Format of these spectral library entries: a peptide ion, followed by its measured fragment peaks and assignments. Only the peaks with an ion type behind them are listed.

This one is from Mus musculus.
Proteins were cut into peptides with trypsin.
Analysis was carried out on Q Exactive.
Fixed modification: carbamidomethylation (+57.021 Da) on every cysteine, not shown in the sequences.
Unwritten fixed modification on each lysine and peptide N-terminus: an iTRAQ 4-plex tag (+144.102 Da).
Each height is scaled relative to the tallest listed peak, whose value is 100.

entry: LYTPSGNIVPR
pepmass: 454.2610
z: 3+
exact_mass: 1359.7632
data:
  175.119: 100  # y(1)+
  145.108: 88  # intact tag
  272.172: 65  # y(2)+
  504.294: 64  # b(3)-H2O+
  371.240: 55  # y(3)+
  522.305: 51  # b(3)+
  136.076: 44  # Imm-Y
  255.145: 35  # y(2)-NH3+
  258.194: 29  # b(1)+
  484.324: 27  # y(4)+
  421.257: 25  # b(2)+
  655.390: 24  # y(6)+
  158.092: 20  # y(1)-NH3+
  230.198: 18  # a(1)+
  725.394: 15  # y(7)-NH3+
  598.371: 12  # y(5)+
  494.310: 11  # a(3)+
  742.421: 10  # y(7)+
  638.364: 10  # y(6)-NH3+
Conf.: secure, 99%